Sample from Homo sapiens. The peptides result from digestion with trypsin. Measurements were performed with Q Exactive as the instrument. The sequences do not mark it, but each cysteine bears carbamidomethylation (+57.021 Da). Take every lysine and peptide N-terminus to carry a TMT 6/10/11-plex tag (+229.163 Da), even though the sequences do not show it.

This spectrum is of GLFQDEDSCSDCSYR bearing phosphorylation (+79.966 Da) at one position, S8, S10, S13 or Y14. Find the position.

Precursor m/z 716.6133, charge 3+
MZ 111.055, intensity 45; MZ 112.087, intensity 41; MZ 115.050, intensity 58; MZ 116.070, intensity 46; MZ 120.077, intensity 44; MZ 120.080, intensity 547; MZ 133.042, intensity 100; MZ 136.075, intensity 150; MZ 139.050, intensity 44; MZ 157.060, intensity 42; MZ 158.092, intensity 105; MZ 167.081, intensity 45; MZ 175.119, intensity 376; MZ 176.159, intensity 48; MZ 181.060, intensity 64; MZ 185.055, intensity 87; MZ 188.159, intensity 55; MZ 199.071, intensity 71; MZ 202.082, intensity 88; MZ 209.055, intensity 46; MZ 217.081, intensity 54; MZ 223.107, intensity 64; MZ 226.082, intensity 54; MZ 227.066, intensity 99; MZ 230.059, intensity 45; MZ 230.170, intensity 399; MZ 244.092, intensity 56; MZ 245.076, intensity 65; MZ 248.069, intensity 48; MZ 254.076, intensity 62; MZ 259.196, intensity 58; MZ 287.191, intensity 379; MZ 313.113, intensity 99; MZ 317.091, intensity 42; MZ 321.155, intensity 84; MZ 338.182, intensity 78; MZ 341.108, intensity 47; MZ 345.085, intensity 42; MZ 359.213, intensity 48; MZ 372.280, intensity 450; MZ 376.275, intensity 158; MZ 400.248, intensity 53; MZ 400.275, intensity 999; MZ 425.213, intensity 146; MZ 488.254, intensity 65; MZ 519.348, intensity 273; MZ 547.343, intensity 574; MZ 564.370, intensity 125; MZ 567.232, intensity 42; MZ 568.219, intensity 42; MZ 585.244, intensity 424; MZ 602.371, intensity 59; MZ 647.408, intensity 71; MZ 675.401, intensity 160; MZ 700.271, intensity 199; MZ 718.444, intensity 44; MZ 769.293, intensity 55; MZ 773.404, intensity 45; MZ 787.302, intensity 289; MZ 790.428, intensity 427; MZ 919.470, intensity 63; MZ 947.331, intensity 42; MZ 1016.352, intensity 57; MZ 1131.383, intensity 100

The evidence from y6 at 787.302 and y7 at 947.331 fits S8 and not S10. The signal assigned to y4 at 585.244, y5 at 700.271 and y6 at 787.302 is compatible with S8 and not with S13. The site that agrees with y4 at 585.244, y5 at 700.271 and y6 at 787.302 is S8 and not Y14. The site is S8, and the peptide is written GLFQDEDS(ph)CSDCSYR.

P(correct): 0.99
Fragment ions: 112.09 is imm. R-NH3 | 120.08 is imm. F | 133.04 is imm. C(cam) | 136.08 is imm. Y | 158.09 is y1-NH3 | 175.12 is y1 | 217.08 is internal DE-CO | 227.07 is internal DE-H2O | 230.06 is internal CS-H2O | 230.17 is tag ion | 244.09 is internal QD | 245.08 is internal DE | 248.07 is internal CS | 259.20 is a1 | 287.19 is b1 | 321.16 is y2-NH3 | 338.18 is y2 | 372.28 is a2 | 400.28 is b2 | 425.21 is y3 | 519.35 is a3 | 547.34 is b3 | 567.23 is y4-H2O | 568.22 is y4-NH3 | 585.24 is y4 | 647.41 is a4 | 675.40 is b4 | 700.27 is y5 | 769.29 is y6-H2O | 773.40 is b5-NH3 | 787.30 is y6 | 790.43 is b5 | 919.47 is b6 | 947.33 is y7 | 1016.35 is y8-H3PO4 | 1131.38 is y9-H3PO4